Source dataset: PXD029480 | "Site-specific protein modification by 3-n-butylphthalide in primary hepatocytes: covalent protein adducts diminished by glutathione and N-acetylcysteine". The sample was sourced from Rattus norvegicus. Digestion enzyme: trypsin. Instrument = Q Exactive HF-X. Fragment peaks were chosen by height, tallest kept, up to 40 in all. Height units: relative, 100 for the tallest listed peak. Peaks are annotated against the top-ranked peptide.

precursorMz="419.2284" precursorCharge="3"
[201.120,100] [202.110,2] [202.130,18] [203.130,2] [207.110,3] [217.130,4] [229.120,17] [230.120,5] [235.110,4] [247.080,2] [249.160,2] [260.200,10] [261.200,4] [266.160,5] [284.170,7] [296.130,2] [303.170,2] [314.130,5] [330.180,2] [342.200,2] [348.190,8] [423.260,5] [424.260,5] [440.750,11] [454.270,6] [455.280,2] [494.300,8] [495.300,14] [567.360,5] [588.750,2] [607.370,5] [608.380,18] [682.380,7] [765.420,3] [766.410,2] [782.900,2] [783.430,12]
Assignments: 284.170 is y2, 454.270 is y4, 567.360 is y5, 682.380 is y6, 783.430 is y7, 440.750 is y8++, 229.120 is b2, 266.160 is y2-H2O, 765.420 is y7-H2O, 766.410 is y7-NH3, 201.120 is a2, 348.190 is a3, 314.130 is internal PTD
Best match: DLFPTDIGLHK [almost certain, 99%]
Modified residues: none | Chemical formula: C58H90N14O17 | Calculated mass: 1254.6608 Da | Precursor mass error: +2.0 ppm | Matched intensity: 61% | Bonds covered: 7 of 10 | Species: Rattus norvegicus | Order taken from the database: D1-L2, G8-L9, H10-K11